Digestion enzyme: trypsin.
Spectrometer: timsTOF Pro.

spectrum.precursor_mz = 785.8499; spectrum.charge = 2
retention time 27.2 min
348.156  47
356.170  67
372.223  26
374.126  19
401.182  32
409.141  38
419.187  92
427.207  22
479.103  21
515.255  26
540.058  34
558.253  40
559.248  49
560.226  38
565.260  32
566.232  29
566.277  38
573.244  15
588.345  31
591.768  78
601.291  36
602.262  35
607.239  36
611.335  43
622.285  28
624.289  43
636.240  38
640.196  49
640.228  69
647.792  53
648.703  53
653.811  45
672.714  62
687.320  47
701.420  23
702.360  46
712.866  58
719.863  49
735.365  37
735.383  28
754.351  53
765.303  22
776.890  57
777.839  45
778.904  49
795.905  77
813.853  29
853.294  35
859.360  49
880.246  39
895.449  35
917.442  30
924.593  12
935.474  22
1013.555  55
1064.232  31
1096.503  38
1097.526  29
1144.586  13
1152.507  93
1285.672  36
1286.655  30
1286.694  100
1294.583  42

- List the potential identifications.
  * FEAAGC[Carbamidomethyl]AELGEAM[Oxidation]AK | 0.99

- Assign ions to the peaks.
  - 1152.507: y11
- 419.187: b4
- 647.792: y13^2
- 348.156: b3
- 1294.583: y13
- 636.240: b6
- 735.365: y7
- 401.182: b4-H2O
- 565.260: y5
- 917.442: y9-H2O
- 622.285: y6
- 372.223: y4-CH4SO
Looks chimeric with: FHAAMQGQLAQVGGR [z=2] - b3 356.170, b4 427.207, y11 1144.586, y13 1286.655